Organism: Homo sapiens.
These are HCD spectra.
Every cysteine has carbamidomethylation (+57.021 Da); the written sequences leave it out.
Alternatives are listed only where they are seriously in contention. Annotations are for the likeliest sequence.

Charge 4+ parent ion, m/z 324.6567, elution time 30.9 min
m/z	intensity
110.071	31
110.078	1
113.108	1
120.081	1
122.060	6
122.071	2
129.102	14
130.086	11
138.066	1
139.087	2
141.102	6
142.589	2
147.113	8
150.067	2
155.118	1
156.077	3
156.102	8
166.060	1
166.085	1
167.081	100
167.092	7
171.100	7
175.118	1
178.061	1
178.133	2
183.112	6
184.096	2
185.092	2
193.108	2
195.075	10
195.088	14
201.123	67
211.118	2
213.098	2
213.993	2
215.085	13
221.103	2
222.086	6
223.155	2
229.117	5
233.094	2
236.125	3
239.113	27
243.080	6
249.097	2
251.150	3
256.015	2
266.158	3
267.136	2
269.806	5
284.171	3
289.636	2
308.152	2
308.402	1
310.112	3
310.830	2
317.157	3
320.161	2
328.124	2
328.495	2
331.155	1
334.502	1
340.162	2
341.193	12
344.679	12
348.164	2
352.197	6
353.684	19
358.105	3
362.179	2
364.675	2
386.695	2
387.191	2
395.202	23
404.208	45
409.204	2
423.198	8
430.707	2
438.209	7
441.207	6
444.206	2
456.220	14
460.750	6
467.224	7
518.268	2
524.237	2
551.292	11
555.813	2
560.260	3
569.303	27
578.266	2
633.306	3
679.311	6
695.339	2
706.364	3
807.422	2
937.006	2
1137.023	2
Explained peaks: 147.113 (y1 +K), 284.171 (y2 +H), 142.589 (y2^2), 341.193 (y3 +G), 171.100 (y3^2), 456.220 (y4 +D), 569.303 (y5 +L), 706.364 (y6 +H), 353.684 (y6^2), 236.125 (y6^3), 404.208 (y7^2 +T), 269.806 (y7^3), 460.750 (y8^2 +I), 518.268 (y9^2 +D), 129.102 (y1-H2O), 130.086 (y1-NH3), 266.158 (y2-H2O), 438.209 (y4-H2O), 551.292 (y5-H2O), 344.679 (y6-H2O^2), 395.202 (y7-H2O^2), 243.080 (b2-H2O), 358.105 (b3-H2O), 233.094 (a2), 310.112 (internal DGH), 352.197 (internal ITH), 423.198 (internal HLDG), 467.224 (internal DITH), 110.071 (immonium H)
What it could be:
1) EMDITHLDGHK, probability 0.99
Molecular formula: C54H86N16O19S
Explained intensity: 44%
Bonds covered: 9 of 10
Neutral mass: 1294.598 Da